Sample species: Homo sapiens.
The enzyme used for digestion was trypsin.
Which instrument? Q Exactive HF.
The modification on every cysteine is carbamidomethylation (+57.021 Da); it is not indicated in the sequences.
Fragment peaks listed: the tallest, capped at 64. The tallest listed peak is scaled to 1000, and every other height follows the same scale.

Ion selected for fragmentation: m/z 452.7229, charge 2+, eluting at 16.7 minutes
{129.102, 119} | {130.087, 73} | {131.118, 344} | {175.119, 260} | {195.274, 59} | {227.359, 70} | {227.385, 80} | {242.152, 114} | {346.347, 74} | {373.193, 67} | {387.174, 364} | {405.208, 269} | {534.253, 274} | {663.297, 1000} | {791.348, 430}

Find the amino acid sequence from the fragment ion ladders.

The precursor, m/z 452.7229 with charge state 2+, has neutral mass 903.431 Da.

y series read C-terminus first; origin at water plus a proton (19.018):
y1 175.119: +156.101 = R
y3 405.208: +230.089 = maybe E + T, or M + V; order not shown
y4 534.253: +129.045 = E
y5 663.297: +129.044 = E
y6 791.348: +128.051 = Q
Intact peptide (MH+) less the final y ion: 113.09 = L/I

Sequence with mass gaps: LQEE(230.089 Da)R. Any L could be I.

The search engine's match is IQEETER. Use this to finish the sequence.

Gap 230.089 -> TE (230.090)
Peptide mass: 903.430 Da (calculated).

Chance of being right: 0.99
Ion assignments:
* 175.119 = y1
* 242.152 = b2
* 387.174 = y6-H2O++
* 405.208 = y3
* 534.253 = y4
* 663.297 = y5
* 791.348 = y6